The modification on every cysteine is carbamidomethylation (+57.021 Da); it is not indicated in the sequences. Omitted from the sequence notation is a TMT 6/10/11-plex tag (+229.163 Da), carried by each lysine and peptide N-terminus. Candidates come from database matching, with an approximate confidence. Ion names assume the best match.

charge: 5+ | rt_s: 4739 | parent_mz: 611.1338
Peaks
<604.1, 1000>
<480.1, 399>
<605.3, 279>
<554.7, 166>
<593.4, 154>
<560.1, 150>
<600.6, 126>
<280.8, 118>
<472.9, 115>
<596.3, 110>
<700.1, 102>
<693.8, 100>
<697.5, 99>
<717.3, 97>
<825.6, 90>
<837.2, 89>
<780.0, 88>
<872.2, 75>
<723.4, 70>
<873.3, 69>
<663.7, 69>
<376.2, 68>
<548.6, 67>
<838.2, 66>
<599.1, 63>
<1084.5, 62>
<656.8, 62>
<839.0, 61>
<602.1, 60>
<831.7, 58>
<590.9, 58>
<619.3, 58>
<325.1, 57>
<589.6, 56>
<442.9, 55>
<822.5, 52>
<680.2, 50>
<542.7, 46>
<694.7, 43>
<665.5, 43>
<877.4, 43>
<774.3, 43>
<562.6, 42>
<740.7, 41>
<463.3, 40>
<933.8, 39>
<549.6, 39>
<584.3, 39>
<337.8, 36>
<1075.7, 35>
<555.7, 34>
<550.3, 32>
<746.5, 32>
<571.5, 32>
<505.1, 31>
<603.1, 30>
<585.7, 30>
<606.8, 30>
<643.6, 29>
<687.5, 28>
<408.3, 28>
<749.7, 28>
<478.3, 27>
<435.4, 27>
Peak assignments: 376.2 [y1] | 463.3 [y2] | 560.1 [y3] | 280.8 [y3 2+] | 593.4 [y9 2+] | 780.0 [y19 3+] | 472.9 [b2] | 877.4 [b13 2+] | 933.8 [b14 2+] | 697.5 [y17 3+ or y11-H2O 2+]
Candidate sequences: {"DQLQTFSEEHPVLLTEAPLNPSK": "99%"}
Modified residues: only the fixed ones
Molecular formula: C131[13C]8H221N31[15N]2O43
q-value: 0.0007
Source protein: Beta-centractin (Actr1b, Q8R5C5)
Organism: Mus musculus
Precursor neutral mass: 3050.633 Da

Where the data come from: The sample under study is from Mus musculus. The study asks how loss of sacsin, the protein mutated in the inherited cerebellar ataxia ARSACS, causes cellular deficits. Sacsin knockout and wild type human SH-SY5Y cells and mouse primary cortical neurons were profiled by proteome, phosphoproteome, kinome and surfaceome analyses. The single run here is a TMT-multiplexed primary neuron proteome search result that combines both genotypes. Digestion protease: trypsin. How were the ions fragmented? By CID. MS2 resolution: low (0.5 m/z tolerance).